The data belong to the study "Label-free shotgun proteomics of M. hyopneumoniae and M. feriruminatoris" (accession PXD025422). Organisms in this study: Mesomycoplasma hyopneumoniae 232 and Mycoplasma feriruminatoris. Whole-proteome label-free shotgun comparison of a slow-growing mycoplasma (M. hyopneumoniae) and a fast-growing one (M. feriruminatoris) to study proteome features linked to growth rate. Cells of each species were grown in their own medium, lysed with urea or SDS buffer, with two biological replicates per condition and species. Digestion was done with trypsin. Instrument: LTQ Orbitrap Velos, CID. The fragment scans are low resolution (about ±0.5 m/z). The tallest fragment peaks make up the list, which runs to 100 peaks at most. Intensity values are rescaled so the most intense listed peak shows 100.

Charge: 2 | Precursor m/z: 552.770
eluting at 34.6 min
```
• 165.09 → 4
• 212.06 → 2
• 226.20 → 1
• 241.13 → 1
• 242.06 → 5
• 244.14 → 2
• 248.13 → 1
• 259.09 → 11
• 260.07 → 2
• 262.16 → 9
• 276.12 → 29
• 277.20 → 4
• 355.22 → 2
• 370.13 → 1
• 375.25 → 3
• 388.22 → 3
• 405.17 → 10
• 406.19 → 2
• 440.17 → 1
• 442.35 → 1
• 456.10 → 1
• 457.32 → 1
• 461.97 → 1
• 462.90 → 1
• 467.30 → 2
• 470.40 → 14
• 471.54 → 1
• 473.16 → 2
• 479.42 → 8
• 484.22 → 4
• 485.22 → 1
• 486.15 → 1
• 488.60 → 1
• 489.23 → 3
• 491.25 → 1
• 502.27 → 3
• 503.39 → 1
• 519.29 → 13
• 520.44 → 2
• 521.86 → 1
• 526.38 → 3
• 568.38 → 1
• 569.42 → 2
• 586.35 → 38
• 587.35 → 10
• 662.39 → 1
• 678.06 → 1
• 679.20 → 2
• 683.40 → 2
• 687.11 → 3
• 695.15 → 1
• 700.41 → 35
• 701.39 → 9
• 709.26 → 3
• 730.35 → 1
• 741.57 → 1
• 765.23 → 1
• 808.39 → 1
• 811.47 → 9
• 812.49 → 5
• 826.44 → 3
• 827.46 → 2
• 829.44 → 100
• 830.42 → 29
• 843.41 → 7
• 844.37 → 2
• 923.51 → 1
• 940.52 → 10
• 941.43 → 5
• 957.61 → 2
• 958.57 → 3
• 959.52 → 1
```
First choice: FQENPNIDK
Certainty: 0.99
Elemental formula: C48H73N13O17
Bond coverage: 8 of 8
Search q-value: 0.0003
Protein: ribose-phosphate diphosphokinase (prsA, Q5ZZN2)
Measured neutral mass: 1103.525 Da
Order not fixed by the main ion series: none
Marked peaks: 829.44 y7 | 586.35 y5 | 700.41 y6 | 830.42 y7 M+1 | 276.12 b2 | 470.40 y8-H2O 2+ | 519.29 b4 | 259.09 b2-NH3 | 405.17 b3 | 940.52 b8-H2O or y8-NH3 | 587.35 y5 M+1 | 701.39 y6 M+1 | 811.47 y7-H2O | 262.16 y2 | 479.42 y8 2+ | 843.41 b7 | 375.25 y3 | 958.57 b8 | 826.44 b7-NH3 | 502.27 b4-NH3 | 388.22 b3-NH3 | 489.23 y4 | 406.19 b3 M+1 | 844.37 b7 M+1 | 520.44 b4 M+1 | 957.61 y8 | 827.46 b7-NH3 M+1 | 959.52 b8 M+1 | 503.39 b4-NH3 M+1